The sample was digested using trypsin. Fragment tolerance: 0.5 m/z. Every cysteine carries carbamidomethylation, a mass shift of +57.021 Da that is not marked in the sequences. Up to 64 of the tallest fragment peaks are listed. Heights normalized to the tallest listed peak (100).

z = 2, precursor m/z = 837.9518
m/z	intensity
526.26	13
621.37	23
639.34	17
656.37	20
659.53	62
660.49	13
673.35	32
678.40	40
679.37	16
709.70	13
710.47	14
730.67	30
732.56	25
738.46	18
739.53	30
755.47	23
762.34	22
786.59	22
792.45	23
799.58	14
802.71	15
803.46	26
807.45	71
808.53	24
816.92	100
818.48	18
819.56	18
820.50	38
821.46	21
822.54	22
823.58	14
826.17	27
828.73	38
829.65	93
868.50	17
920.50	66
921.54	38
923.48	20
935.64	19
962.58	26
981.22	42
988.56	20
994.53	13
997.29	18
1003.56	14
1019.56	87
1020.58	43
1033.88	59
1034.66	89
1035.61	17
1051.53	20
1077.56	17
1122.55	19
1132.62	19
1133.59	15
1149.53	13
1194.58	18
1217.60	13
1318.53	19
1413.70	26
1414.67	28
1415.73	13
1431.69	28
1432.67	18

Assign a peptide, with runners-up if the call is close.
LAENDIVIEGYTIPK
Posterior probability: 99%

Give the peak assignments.
526.26 = b5-NH3 | 621.37 = y5 | 639.34 = b6-NH3 | 656.37 = b6 | 678.40 = y6 | 679.37 = y6 13C | 738.46 = b7-NH3 | 755.47 = b7 | 807.45 = y7 | 808.53 = y7 13C | 828.73 = p-H2O²⁺ | 868.50 = b8 | 920.50 = y8 | 921.54 = y8 13C | 1019.56 = y9 | 1020.58 = y9 13C | 1132.62 = y10 | 1133.59 = y10 13C | 1217.60 = b11 | 1318.53 = b12 | 1413.70 = b13-H2O | 1414.67 = b13-NH3 | 1415.73 = b13-NH3 13C | 1431.69 = b13 | 1432.67 = b13 13C

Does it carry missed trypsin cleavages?
Missed cleavages: none.

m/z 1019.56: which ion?
Peak at m/z 1019.56, assigned y9: the last 9 residues (VIEGYTIPK), charge 1+.

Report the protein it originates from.
Cytochrome P450 3A24 (A0A8W8MXI5), residues 433 to 447; it is shared, with other genes numbering 2.

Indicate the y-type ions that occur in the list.
y5, y6, y7, y8, y9 and y10.